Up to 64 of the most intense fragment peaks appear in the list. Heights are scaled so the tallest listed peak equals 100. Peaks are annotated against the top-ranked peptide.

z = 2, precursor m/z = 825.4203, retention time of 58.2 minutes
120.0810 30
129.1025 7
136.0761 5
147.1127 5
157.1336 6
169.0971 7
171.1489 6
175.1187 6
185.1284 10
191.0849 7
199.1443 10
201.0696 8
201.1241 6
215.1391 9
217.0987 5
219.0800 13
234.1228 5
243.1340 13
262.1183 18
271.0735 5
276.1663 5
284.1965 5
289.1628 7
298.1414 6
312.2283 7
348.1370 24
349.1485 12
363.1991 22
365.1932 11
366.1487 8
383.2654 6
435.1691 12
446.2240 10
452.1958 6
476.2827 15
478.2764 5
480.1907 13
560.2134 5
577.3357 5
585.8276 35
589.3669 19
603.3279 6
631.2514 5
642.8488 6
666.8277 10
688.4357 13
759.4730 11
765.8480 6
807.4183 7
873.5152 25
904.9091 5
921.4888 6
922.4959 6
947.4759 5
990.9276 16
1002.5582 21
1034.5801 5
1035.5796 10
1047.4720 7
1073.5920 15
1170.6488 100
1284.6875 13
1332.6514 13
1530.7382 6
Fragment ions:
  175.12 y1
  276.17 y2
  363.20 y3
  476.28 y4
  589.37 y5
  688.44 y6
  759.47 y7
  873.52 y8
  1002.56 y9
  1073.59 y10
  1170.65 y11
  585.83 y11^2
  1284.69 y12
  642.85 y12^2
  219.08 b2
  366.15 b3
  480.19 b4
  201.07 b2-H2O
  348.14 b3-H2O
  560.21 b5-NH3
  631.25 b6-NH3
  191.08 a2
  452.20 a4
  169.10 internal PA
  201.12 internal LS
  234.12 internal FN-CO
  262.12 internal FN
  284.20 internal AVL
  298.14 internal PAE
  349.15 internal SFN
  120.08 imm F
Peptide call: MSFNPAENAVLLSTR - confident
Modifications: none
Molecular formula: C71H116N20O23S
Calculated monoisotopic mass: 1648.8243 Da
Mass error: +1.1 ppm
Share of listed intensity explained: 66%
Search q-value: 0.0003
Source protein: Coatomer subunit alpha (PSYICH_LOCUS14962, A0A9P0GIN8)
Neutral mass: 1648.826 Da

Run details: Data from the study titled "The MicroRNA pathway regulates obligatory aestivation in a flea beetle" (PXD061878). The material is from Psylliodes chrysocephalus. Sample details: material: whole body, adult females (pool of 4). The protein sample was treated with trypsin for digestion. Spectra were acquired by HCD fragmentation; the instrument was Q Exactive.